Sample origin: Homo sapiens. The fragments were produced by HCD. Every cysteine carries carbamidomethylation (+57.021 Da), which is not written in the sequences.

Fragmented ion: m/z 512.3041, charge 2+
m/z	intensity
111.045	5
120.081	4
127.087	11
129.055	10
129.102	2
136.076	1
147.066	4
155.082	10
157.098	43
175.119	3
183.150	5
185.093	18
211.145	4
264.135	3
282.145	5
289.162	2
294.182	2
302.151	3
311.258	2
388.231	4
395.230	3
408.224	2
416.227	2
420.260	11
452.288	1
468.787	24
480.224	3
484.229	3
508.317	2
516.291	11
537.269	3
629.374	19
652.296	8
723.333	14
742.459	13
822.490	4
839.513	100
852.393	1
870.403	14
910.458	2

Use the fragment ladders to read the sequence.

The precursor is at m/z 512.3041, its charge is 2+, and its neutral mass is 1022.594 Da.

y ladder, starting at 19.018 for water plus a proton, read from the C-terminus:
y1 175.119: +156.101 = R
y2 289.162: +114.043 = N
y3 388.231: +99.069 = V
y4 516.291: +128.060 = Q
y5 629.374: +113.083 = L/I
y6 742.459: +113.085 = L/I
y7 839.513: +97.054 = P
Last y -> MH+ (whole peptide): 184.09 = a gap (could be P + S, in either order)

b ladder, read from the N-terminal end, beginning with a proton (1.007):
b2 185.093: +184.086 = a gap (could be P + S, in either order)
b3 282.145: +97.052 = P
b4 395.230: +113.085 = L/I
b5 508.317: +113.087 = L/I

Reading, N- to C-terminus: {184.086}PLLQVNR (unresolved stretches are given as masses). L = Leu or Ile.

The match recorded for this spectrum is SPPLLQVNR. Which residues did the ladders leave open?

- SP: calculated 184.085, observed 184.086
The whole peptide comes to 1022.587 Da, against 1022.594 measured.

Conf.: 99%
Assignments:
175.12,y1 +R
289.16,y2 +N
388.23,y3 +V
516.29,y4 +Q
629.37,y5 +L
742.46,y6 +L
839.51,y7 +P
420.26,y7^2
468.79,y8^2 +P
185.09,b2 +SP
282.15,b3 +P
395.23,b4 +L
508.32,b5 +L
822.49,y7-17
264.14,b3-18
157.10,a2
183.15,internal PL-28
211.15,internal PL
452.29,internal PLLQ